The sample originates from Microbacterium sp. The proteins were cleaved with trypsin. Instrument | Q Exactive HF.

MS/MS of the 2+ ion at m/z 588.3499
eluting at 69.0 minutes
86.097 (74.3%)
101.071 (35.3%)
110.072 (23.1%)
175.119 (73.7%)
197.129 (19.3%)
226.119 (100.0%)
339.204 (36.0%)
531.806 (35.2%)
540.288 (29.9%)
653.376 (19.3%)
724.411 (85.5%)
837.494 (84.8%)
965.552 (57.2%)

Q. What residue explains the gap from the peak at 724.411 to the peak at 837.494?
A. The gap amounts to 113.083; the matching residue is leucine or isoleucine (L/I) at residue mass 113.084.

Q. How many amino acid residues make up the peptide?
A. 10 residues.

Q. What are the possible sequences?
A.
- LPQLAIHLDR - almost certain

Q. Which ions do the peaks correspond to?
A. 86.097 immonium L/I | 101.071 immonium Q | 110.072 immonium H | 175.119 y1 | 226.119 int PQ | 339.204 b3 | 531.806 y9++ | 540.288 y4 | 653.376 y5 | 724.411 y6 | 837.494 y7 | 965.552 y8